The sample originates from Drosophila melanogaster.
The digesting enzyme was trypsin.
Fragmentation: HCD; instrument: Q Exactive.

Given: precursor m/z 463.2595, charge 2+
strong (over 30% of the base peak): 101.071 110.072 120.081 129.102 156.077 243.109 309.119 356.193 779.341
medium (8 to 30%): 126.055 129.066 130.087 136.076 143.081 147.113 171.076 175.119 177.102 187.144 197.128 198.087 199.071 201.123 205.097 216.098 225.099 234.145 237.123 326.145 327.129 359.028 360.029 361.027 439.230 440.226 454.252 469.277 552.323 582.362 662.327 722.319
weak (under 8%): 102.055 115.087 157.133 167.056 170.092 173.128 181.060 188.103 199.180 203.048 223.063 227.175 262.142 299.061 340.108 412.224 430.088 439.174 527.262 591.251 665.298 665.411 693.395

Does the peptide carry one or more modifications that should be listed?
Nope.

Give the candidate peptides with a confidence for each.
QSQIILSH (near certain)

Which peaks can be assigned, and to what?
y(1) +H 156.08
y(2) +S 243.11
y(3) +L 356.19
y(4) +I 469.28
y(5) +I 582.36
b(2) +QS 216.10
y(2)-H2O 225.10
y(6)-NH3 693.40
b(2)-H2O 198.09
b(2)-NH3 199.07
b(3)-H2O 326.15
b(3)-NH3 327.13
b(4)-H2O 439.23
a(1) 101.07
a(2) 188.10
precursor-H2O++ 454.25
int. LS-CO 173.13
int. II-CO 199.18
int. LS 201.12
int. II 227.18
imm. H 110.07

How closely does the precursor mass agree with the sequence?
From the calculated m/z, 463.2587, an error of +1.7 ppm follows.